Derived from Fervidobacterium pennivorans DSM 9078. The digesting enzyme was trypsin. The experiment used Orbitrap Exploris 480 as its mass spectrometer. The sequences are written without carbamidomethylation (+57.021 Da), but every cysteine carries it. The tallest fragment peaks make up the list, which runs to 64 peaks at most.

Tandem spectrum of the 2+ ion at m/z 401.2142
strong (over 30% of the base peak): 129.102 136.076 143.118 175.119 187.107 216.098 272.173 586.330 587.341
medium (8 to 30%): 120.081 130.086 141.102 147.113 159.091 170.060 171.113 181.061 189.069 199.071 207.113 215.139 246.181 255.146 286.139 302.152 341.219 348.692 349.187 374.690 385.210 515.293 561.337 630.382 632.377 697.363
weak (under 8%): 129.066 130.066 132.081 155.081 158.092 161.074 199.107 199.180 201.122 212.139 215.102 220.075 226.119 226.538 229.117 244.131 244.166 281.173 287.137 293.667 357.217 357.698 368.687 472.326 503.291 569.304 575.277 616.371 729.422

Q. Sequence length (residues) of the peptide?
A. 7 residues long.

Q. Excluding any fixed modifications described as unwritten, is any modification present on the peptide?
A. None to report.

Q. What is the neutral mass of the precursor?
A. 800.414 Da; that is (m/z − 1.00728) times 2.

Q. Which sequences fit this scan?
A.
  SQADKPR	fairly confident

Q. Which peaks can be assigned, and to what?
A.
- 586.330: y5
- 216.098: b2
- 175.119: y1
- 272.173: y2
- 349.187: y6-NH3(2+)
- 515.293: y4
- 348.692: y6-H2O(2+)
- 255.146: y2-NH3
- 697.363: y6-NH3
- 199.071: b2-NH3
- 293.667: y5(2+)
- 569.304: y5-NH3
- 287.137: b3
- 158.092: y1-NH3
- 357.698: y6(2+)

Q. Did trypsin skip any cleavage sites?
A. Zero missed sites.

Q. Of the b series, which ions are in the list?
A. b2 and b3.

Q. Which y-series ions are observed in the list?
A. y1, y2, y4, y5 and y6.